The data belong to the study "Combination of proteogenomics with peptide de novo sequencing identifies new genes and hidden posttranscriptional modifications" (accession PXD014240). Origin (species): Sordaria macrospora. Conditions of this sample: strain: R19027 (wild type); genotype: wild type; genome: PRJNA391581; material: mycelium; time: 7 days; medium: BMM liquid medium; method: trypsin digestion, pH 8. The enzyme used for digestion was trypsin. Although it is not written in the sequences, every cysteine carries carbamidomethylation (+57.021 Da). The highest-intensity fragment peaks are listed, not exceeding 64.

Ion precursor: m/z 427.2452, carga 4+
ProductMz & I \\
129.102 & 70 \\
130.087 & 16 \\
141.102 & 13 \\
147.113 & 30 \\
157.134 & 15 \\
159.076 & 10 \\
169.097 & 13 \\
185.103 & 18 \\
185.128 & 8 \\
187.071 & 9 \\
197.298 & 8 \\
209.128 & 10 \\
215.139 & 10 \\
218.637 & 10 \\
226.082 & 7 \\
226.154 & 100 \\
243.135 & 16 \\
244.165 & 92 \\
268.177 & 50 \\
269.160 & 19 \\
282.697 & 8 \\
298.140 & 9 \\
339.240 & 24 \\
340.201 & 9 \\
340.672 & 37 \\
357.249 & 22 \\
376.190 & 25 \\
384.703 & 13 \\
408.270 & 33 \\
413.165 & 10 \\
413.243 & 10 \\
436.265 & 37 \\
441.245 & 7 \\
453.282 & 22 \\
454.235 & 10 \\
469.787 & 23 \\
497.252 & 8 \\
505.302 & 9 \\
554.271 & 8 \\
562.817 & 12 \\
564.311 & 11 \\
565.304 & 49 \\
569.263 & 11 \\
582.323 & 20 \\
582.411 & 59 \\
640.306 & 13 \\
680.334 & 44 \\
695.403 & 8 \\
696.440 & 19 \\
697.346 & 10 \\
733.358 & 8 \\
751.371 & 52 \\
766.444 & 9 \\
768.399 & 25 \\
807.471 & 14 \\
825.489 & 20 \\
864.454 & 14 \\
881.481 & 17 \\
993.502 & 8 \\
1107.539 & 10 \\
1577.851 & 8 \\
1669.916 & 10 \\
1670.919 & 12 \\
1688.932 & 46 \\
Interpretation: KRPAEDALENPKIPK, probability 99%
Calculated monoisotopic mass: 1704.9523 Da
Mass error: -0.3 ppm
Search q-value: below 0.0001
Source protein: MPE1 protein (SMACR_06615, A0A8S8ZP11)
Stretches of unproven order: R2-E5, N10-K12
Fragment assignments: [(129.102, "y_1-H2O"), (130.087, "y_1-NH3"), (141.102, "internal PA-CO"), (147.113, "y_1"), (157.134, "internal AL-CO"), (159.076, "internal DA-CO"), (169.097, "internal PA"), (185.128, "internal AL"), (187.071, "internal DA"), (215.139, "internal LE-CO"), (218.637, "b_4-NH3 2+"), (226.154, "y_2-H2O"), (243.135, "internal LE"), (244.165, "y_2"), (268.177, "b_2-NH3"), (298.140, "internal PAE"), (339.240, "y_3-H2O"), (340.672, "b_6-NH3 2+"), (357.249, "y_3"), (376.190, "b_7-NH3 2+"), (384.703, "b_7 2+"), (413.165, "internal PAED"), (413.243, "y_7 2+"), (436.265, "b_4-NH3"), (441.245, "b_8 2+"), (453.282, "internal NPKI"), (469.787, "y_8 2+"), (497.252, "b_9-NH3 2+"), (505.302, "y_9 2+"), (554.271, "b_10-NH3 2+"), (562.817, "y_10 2+"), (565.304, "b_5-NH3"), (680.334, "b_6-NH3"), (696.440, "y_6"), (751.371, "b_7-NH3"), (768.399, "b_7"), (807.471, "y_7-H2O"), (825.489, "y_7"), (864.454, "b_8-NH3"), (881.481, "b_8"), (993.502, "b_9-NH3"), (1107.539, "b_10-NH3"), (1577.851, "y_14")]